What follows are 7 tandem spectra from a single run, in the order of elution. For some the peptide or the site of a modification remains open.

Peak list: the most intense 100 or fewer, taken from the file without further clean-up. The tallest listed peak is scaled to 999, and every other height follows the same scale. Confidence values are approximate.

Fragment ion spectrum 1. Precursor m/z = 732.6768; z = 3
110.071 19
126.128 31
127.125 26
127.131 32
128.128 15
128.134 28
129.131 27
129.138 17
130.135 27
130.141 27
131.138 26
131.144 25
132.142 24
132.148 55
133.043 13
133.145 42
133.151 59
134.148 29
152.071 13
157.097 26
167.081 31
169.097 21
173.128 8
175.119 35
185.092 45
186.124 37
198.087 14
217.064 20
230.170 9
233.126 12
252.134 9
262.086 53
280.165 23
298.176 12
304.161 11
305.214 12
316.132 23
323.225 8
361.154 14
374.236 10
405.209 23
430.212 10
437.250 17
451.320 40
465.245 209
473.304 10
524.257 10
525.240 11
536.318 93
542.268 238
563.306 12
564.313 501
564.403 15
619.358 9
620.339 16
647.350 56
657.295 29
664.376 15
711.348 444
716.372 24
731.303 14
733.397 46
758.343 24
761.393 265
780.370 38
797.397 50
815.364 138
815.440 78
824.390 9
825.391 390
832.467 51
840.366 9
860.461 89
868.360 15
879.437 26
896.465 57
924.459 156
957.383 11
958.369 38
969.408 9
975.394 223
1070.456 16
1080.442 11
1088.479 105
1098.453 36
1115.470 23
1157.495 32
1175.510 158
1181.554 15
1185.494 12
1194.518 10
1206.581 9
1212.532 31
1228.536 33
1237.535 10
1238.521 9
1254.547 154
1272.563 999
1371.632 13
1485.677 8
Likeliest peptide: [TMTpro]-C[Carbamidomethyl]VM[Oxidation]NVPSLC[Carbamidomethyl]GTDHTER
Est. probability: 99%
Ions assigned: 1272.56: y11, 564.31: b2, 711.35: b3, 825.39: b4, 761.39: b4-CH4SO, 542.27: y4, 975.39: y8, 465.25: b1, 1175.51: y10, 924.46: b5, 1254.55: y11-H2O, 815.36: y7, 1088.48: y9, 536.32: a2, 860.46: b5-CH4SO, 133.15: tag reporter, 896.47: a5, 647.35: b3-CH4SO, 132.15: tag reporter, 262.09: int M[Oxidation]N, 797.40: a4, 185.09: int PS, 133.15: tag reporter, 958.37: y8-NH3, 175.12: y1, 1157.50: y10-H2O, 127.13: tag reporter, 167.08: int PS-H2O, 126.13: tag reporter, 134.15: tag reporter, 657.30: y5, 128.13: tag reporter, 130.14: tag reporter, 129.13: tag reporter, 130.14: tag reporter, 127.13: tag reporter, 131.14: tag reporter, 157.10: int PS-CO, 131.14: tag reporter, 758.34: y6, 132.14: tag reporter, 405.21: y3, 280.17: int PSL-H2O, 110.07: H immonium, 437.25: a1, 129.14: tag reporter, 128.13: tag reporter, 361.15: int VM[Oxidation]N, 1371.63: y12, 133.04: C(cam) immonium, 298.18: int PSL, 305.21: whole tag, 957.38: y8-H2O, 525.24: y4-NH3, 304.16: y2, 524.26: y4-H2O, 1485.68: y13

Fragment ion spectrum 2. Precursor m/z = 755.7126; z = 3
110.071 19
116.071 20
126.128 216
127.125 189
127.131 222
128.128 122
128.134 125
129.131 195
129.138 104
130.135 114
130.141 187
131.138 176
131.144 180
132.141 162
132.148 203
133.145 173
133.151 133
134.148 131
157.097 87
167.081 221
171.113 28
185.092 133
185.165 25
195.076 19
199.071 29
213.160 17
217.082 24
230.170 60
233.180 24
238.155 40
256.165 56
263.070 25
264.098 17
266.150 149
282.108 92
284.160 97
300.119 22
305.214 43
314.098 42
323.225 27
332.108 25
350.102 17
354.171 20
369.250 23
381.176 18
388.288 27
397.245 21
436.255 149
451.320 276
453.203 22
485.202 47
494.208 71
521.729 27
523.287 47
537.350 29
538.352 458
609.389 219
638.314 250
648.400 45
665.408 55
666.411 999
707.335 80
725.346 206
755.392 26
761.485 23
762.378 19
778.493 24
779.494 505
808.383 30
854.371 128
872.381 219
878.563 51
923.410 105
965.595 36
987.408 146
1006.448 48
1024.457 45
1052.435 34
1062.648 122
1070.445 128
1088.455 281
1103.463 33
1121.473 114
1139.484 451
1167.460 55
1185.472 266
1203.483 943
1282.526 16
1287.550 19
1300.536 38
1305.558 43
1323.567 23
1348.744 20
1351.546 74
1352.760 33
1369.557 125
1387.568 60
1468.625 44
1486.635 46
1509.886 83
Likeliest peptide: [TMTpro]-MSDSM[Oxidation]DTDPSVLGASK[TMTpro]
Est. probability: 99%
Ions assigned: 666.41: y4, 1203.48: b8, 779.49: y5, 538.35: y2, 1139.48: b8-CH4SO, 1088.46: b7, 451.32: y1, 1185.47: b8-H2O, 638.31: b3, 127.13: tag reporter, 167.08: int PS-H2O, 609.39: y3, 872.38: b5, 126.13: tag reporter, 725.35: b4, 132.15: tag reporter, 129.13: tag reporter, 127.13: tag reporter, 130.14: tag reporter, 131.14: tag reporter, 131.14: tag reporter, 133.15: tag reporter, 132.14: tag reporter, 266.15: int PSV-H2O, 436.26: b1, 987.41: b6, 185.09: int PS, 133.15: tag reporter, 134.15: tag reporter, 854.37: b5-H2O, 1070.45: b7-H2O, 1369.56: b10-H2O, 128.13: tag reporter, 128.13: tag reporter, 1062.65: y8, 130.14: tag reporter, 923.41: b6-CH4SO, 129.14: tag reporter, 284.16: int PSV, 282.11: int DPS-H2O, 157.10: int PS-CO, 707.34: b4-H2O, 1387.57: b10, 878.56: y6, 523.29: b2, 1486.64: b11, 648.40: y4-H2O, 1024.46: b7-CH4SO, 1468.63: b11-H2O, 305.21: whole tag, 314.10: int DTD-H2O, 1300.54: b9, 965.60: y7, 808.38: b5-CH4SO, 199.07: int DT-H2O, 171.11: int LG, 332.11: int DTD, 185.17: int VL-CO, 263.07: int M[Oxidation]D, 217.08: int DT, 761.49: y5-H2O, 1323.57: b10-CH4SO, 300.12: int DPS, 397.25: int PSVL, 762.38: y12-NH3^2, 213.16: int VL, 350.10: int DSM[Oxidation], 1282.53: b9-H2O

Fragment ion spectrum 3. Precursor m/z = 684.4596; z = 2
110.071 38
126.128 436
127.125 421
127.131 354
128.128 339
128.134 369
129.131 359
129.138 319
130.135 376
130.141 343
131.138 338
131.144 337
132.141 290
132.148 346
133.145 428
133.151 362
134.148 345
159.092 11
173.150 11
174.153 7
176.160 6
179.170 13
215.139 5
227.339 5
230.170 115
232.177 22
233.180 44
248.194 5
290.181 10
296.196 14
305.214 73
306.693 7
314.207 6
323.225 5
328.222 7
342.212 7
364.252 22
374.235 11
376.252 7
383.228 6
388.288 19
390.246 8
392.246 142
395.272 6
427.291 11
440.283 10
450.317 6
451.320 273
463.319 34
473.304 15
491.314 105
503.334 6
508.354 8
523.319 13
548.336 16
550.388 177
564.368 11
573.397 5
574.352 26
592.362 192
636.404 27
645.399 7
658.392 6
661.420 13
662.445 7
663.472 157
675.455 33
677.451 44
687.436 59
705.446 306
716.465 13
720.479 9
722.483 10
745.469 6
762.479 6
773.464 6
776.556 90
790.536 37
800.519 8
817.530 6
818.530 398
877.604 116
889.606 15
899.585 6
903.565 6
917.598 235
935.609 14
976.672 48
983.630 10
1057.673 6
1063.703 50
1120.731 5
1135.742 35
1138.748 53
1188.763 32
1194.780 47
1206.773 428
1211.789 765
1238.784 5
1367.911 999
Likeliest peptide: [TMTpro]-SVTLLVK[TMTpro]
Est. probability: 99%
Ions assigned: 1367.91: p, 126.13: tag reporter, 133.15: tag reporter, 127.13: tag reporter, 818.53: b5, 130.14: tag reporter, 128.13: tag reporter, 133.15: tag reporter, 129.13: tag reporter, 127.13: tag reporter, 132.15: tag reporter, 134.15: tag reporter, 130.14: tag reporter, 128.13: tag reporter, 131.14: tag reporter, 131.14: tag reporter, 129.14: tag reporter, 705.45: b4, 132.14: tag reporter, 451.32: y1, 917.60: b6, 592.36: b3, 550.39: y2, 663.47: y3, 392.25: b1, 877.60: y5, 491.31: b2, 776.56: y4, 305.21: whole tag, 687.44: b4-H2O, 976.67: y6, 677.45: a4, 790.54: a5, 463.32: a2, 675.46: p-H2O^2, 574.35: b3-H2O, 364.25: a1, 473.30: b2-H2O, 889.61: a6, 296.20: int VTL-H2O, 427.29: int VTLL, 564.37: a3, 800.52: b5-H2O, 328.22: int TLL, 314.21: int VTL, 899.59: b6-H2O, 215.14: int TL

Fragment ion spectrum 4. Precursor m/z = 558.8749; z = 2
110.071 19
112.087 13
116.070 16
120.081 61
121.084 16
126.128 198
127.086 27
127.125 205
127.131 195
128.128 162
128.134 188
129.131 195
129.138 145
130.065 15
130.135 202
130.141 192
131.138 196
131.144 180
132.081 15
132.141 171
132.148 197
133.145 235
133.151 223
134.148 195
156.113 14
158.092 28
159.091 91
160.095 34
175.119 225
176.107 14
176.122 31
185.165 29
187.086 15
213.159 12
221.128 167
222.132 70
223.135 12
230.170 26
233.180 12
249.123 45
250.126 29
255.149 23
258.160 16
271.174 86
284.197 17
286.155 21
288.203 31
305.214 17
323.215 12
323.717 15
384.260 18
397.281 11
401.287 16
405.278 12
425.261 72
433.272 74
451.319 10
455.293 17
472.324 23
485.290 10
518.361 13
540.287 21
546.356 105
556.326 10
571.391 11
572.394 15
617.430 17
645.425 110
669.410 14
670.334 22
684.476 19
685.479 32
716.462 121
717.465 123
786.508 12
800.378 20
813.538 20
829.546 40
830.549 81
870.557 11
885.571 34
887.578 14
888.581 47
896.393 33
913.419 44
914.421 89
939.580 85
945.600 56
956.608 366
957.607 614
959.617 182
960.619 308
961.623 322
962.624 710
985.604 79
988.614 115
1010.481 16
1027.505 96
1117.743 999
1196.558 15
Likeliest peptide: [TMTpro]-QLVALLR
Est. probability: 60%
Competing matches: [TMTpro]-QLVALIR [40%]
Mass alone cannot separate the I and L versions.
Ions assigned (best match): 133.15: tag reporter, 175.12: y1, 133.15: tag reporter, 127.13: tag reporter, 130.14: tag reporter, 126.13: tag reporter, 132.15: tag reporter, 131.14: tag reporter, 127.13: tag reporter, 129.13: tag reporter, 134.15: tag reporter, 130.14: tag reporter, 128.13: tag reporter, 131.14: tag reporter, 132.14: tag reporter, 128.13: tag reporter, 129.14: tag reporter, 716.46: b4, 645.43: b3, 546.36: b2, 271.17: y2-NH3, 433.27: b1, 829.55: b5, 176.12: y1 M+1, 288.20: y2, 158.09: y1-NH3, 472.32: y4, 684.48: y6, 384.26: y3-NH3, 455.29: y4-NH3, 617.43: a3, 305.21: whole tag, 401.29: y3, 112.09: R-NH3 immonium, 518.36: a2, 405.28: a1, 571.39: y5

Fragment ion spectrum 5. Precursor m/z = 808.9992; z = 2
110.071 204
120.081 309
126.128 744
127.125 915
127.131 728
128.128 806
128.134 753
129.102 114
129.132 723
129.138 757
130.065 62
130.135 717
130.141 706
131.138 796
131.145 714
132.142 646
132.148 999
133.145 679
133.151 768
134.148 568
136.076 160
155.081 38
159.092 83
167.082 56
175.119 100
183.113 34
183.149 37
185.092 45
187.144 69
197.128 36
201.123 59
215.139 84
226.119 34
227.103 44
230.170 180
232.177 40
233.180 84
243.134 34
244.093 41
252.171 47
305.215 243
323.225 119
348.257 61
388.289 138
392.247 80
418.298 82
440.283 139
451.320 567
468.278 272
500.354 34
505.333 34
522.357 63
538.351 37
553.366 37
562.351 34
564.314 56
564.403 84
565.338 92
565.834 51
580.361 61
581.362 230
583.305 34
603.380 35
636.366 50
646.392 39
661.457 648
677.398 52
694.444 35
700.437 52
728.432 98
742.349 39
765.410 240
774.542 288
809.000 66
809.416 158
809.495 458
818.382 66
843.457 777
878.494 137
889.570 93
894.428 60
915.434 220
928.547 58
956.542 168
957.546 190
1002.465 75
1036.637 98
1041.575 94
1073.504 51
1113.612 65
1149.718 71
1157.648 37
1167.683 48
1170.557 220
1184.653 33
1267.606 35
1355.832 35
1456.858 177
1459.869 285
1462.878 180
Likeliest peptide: [TMTpro]-YLFDLPLK[TMTpro]
Est. probability: 99%
Ions assigned: 132.15: tag reporter, 127.13: tag reporter, 128.13: tag reporter, 131.14: tag reporter, 843.46: b4, 133.15: tag reporter, 129.14: tag reporter, 128.13: tag reporter, 126.13: tag reporter, 127.13: tag reporter, 129.13: tag reporter, 130.14: tag reporter, 131.15: tag reporter, 130.14: tag reporter, 133.15: tag reporter, 661.46: y3, 132.14: tag reporter, 134.15: tag reporter, 451.32: y1, 120.08: F immonium, 774.54: y4, 468.28: b1, 305.22: whole tag, 581.36: b2, 957.55: b5 M+1, 956.54: b5, 136.08: Y immonium, 440.28: a1, 728.43: b3, 1036.64: y6, 889.57: y5, 564.40: y2, 1149.72: y7, 809.00: p^2, 928.55: a5, 700.44: a3, 553.37: a2

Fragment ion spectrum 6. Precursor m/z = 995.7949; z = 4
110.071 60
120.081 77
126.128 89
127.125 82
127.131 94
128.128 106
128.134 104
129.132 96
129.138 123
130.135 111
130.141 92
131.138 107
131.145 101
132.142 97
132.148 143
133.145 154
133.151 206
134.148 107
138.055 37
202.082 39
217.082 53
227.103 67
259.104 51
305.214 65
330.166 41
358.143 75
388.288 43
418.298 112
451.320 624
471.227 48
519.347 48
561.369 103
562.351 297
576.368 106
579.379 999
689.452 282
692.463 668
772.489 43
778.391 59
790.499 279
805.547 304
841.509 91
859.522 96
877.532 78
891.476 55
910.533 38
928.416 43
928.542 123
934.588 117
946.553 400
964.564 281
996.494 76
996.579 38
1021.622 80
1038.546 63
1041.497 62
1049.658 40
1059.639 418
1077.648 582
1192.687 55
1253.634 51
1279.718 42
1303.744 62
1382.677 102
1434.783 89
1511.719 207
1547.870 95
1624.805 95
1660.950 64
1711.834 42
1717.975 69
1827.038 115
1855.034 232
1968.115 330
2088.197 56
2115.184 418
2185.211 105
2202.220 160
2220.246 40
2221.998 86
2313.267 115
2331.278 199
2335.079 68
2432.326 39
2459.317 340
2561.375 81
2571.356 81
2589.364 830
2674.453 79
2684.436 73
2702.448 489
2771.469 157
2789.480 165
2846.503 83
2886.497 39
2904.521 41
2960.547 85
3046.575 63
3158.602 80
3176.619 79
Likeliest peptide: [TMTpro]-LTGLTSSIPEMILGHLFSQEELSGNSELIQK[TMTpro]
Est. probability: 99%
Ions assigned: 579.38: y2, 692.46: y3, 451.32: y1, 1077.65: b8, 2115.18: b17, 1059.64: b8-H2O, 946.55: b7-H2O, 2459.32: b20, 1968.12: b16, 805.55: y4, 562.35: y2-NH3, 689.45: b4, 964.56: b7, 790.50: b5, 1855.03: b15, 133.15: tag reporter, 2202.22: b18, 2771.47: b23-NH3, 133.15: tag reporter, 132.15: tag reporter, 129.14: tag reporter, 934.59: y5, 1827.04: a15, 2313.27: b19-NH3, 418.30: b1, 130.14: tag reporter, 134.15: tag reporter, 131.14: tag reporter, 576.37: b3, 128.13: tag reporter, 128.13: tag reporter, 561.37: y2-H2O, 131.15: tag reporter, 132.14: tag reporter, 859.52: b6-H2O, 129.13: tag reporter, 1547.87: b12, 127.13: tag reporter, 130.14: tag reporter, 1434.78: b11, 126.13: tag reporter, 127.13: tag reporter, 2571.36: b21-NH3, 1021.62: y6, 3158.60: b27-NH3, 877.53: b6, 120.08: F immonium, 358.14: int PEM, 2684.44: b22-NH3, 1717.98: b14, 227.10: int PE, 305.21: whole tag, 1660.95: b13, 3046.58: b26, 1303.74: b10, 110.07: H immonium, 1192.69: y8, 891.48: y30^4, 217.08: int SE, 259.10: int SGN, 519.35: b2, 471.23: int IPEM, 772.49: b5-H2O, 1279.72: y9, 330.17: int ELS, 1049.66: a8, 202.08: int NS, 2886.50: y23-NH3

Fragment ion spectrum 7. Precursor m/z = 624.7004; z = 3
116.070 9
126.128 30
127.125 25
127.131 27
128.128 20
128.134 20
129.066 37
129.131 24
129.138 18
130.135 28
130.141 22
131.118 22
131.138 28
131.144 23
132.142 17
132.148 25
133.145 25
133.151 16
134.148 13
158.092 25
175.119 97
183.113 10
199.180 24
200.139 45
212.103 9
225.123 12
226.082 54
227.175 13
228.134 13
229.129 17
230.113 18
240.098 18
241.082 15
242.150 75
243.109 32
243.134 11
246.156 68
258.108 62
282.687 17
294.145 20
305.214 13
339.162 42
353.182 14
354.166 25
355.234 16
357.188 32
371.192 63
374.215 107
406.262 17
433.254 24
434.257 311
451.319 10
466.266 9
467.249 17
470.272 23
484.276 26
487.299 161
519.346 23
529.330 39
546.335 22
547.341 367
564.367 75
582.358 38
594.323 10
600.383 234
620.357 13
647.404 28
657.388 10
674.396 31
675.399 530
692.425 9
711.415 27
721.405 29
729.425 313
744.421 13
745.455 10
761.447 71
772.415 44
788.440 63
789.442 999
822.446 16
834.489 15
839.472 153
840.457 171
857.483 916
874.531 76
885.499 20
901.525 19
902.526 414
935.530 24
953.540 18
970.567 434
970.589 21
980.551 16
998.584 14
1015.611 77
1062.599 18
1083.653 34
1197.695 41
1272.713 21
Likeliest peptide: [TMTpro]-ELQNLIQELLQAR
Est. probability: 99%
Ions assigned: 789.44: b4, 857.48: y7, 675.40: b3, 970.57: y8, 902.53: b5, 547.34: b2, 729.43: y6, 434.26: b1, 600.38: y5, 840.46: y7-NH3, 487.30: y4, 839.47: y7-H2O, 374.22: y3, 175.12: y1, 1015.61: b6, 874.53: a5, 242.15: int LQ, 761.45: a4, 246.16: y2, 371.19: int IQE, 258.11: int QE, 200.14: int NL-CO, 772.42: b4-NH3, 1197.70: y10, 529.33: b2-H2O, 1083.65: y9, 357.19: y3-NH3, 243.11: int QN, 126.13: tag reporter, 647.40: a3, 131.14: tag reporter, 130.14: tag reporter, 711.42: y6-H2O, 127.13: tag reporter, 484.28: int LIQE, 132.15: tag reporter, 127.13: tag reporter, 133.15: tag reporter, 158.09: y1-NH3, 129.13: tag reporter, 199.18: int LI-CO, 131.14: tag reporter, 519.35: a2, 470.27: y4-NH3, 130.14: tag reporter, 1272.71: b8, 885.50: b5-NH3, 128.13: tag reporter, 128.13: tag reporter, 240.10: int QE-H2O, 953.54: y8-NH3, 230.11: int QE-CO, 129.14: tag reporter, 229.13: y2-NH3, 132.14: tag reporter, 406.26: a1, 133.15: tag reporter, 355.23: int LIQ, 353.18: int IQE-H2O, 998.58: b6-NH3, 227.18: int LI, 305.21: whole tag, 134.15: tag reporter, 228.13: int NL, 225.12: int EL-H2O, 243.13: int EL, 657.39: b3-H2O

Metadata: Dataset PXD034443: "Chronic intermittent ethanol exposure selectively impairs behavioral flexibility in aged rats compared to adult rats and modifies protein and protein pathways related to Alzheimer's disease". Sample from Rattus norvegicus. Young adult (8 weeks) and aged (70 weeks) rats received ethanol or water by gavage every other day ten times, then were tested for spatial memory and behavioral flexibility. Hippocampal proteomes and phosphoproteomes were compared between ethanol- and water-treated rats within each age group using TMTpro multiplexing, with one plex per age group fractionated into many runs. Experimental condition: material: hippocampus; time: young adult (8 weeks old at start); tmt mix: ethanol gavage and water gavage rats; fraction: 19. Proteolysis was carried out with trypsin. Note that the instrument was Q Exactive HF.